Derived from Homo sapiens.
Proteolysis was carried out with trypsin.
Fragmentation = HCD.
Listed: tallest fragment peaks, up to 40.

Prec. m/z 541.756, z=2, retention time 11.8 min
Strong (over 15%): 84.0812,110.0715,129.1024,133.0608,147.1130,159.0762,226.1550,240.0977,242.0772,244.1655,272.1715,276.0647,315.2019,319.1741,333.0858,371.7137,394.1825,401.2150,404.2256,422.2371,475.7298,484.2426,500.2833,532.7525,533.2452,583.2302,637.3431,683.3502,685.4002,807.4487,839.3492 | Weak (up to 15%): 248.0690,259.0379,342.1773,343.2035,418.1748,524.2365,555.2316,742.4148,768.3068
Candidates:
- DC[Carbamidomethyl]GLHGQAPK [99%]
Modifications: carbamidomethylation on C2
Calculated mass: 1081.4975 Da
Intensity explained: 69%
Protein: General transcription factor II-I repeat domain-containing protein 1 (GTF2IRD1, Q9UHL9)
Position in protein: 229-238
Order not shown by the fragments: G6-Q7
Annotated peaks: 147.1130 [y1]; 244.1655 [y2]; 315.2019 [y3]; 500.2833 [y5]; 637.3431 [y6]; 319.1741 [y6 2+]; 807.4487 [y8]; 404.2256 [y8 2+]; 484.2426 [y9 2+]; 276.0647 [b2]; 333.0858 [b3]; 583.2302 [b5]; 768.3068 [b7]; 839.3492 [b8]; 129.1024 [y1-H2O]; 226.1550 [y2-H2O]; 475.7298 [y9-NH3 2+]; 248.0690 [a2]; 555.2316 [a5]; 532.7525 [p-H2O 2+]; 533.2452 [p-NH3 2+]; 394.1825 [int. HGQA]; 84.0812 [immonium K-NH3]; 110.0715 [immonium H]